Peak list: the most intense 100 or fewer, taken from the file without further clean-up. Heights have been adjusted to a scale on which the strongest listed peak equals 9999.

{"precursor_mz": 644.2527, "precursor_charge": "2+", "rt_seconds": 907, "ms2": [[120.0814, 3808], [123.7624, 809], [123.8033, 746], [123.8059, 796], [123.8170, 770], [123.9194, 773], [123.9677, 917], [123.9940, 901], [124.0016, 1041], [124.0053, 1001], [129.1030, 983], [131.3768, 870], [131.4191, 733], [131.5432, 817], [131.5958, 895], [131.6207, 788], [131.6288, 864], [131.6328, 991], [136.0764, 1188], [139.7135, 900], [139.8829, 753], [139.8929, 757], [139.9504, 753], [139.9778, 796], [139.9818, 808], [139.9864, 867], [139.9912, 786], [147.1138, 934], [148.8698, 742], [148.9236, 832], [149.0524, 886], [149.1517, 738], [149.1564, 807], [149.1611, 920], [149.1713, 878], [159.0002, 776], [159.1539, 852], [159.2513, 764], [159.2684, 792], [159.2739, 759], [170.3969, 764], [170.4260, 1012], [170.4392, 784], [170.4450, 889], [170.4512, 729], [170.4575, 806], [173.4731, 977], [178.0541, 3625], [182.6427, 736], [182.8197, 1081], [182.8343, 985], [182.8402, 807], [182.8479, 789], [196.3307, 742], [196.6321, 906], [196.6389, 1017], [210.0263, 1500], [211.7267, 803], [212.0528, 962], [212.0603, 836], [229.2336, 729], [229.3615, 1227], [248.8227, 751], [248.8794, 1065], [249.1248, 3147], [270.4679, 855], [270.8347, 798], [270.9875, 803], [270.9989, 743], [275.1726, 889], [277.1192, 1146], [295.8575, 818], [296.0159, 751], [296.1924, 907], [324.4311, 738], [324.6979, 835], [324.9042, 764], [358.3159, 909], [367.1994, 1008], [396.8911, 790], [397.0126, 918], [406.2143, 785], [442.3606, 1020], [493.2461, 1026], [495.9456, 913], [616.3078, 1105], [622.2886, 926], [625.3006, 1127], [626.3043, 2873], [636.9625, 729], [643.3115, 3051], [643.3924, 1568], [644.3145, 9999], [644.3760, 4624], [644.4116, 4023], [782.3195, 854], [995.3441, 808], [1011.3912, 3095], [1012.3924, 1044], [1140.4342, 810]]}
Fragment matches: y1 at 147.1138 | y3 at 275.1726 | y4 at 406.2143 | y5 at 493.2461 | y6 at 622.2886 | y7 at 782.3195 | y9 at 1011.3912 | y10 at 1140.4342 | b2 at 277.1192 | y1-H2O at 129.1030 | a2 at 249.1248 | immonium F at 120.0814 | y9 isotope at 1012.3924
Ranked matches:
1) FEDNC[Carbamidomethyl]ESMGAK	0.98
Mods: carbamidomethylation on C5
Calculated mass: 1286.4907 Da
Precursor error: +0.1 ppm
Explained intensity: 16%
Species: Kuenenia stuttgartiensis
Measured neutral mass: 1286.491 Da
Cleavage: one end was not made by the enzyme
Order not fixed by the main ion series: D3-N4, G9-A10

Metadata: The material is from Candidatus Kuenenia stuttgartensis. Experimental condition: run type: fraction series; strain: CSTR1; material: cell extract; extract: size exclusion fraction F17 (0.5 mL); fraction: F17. Proteins were cut into peptides with trypsin. The fragmentation method was HCD, and the measurements were made on Orbitrap Fusion.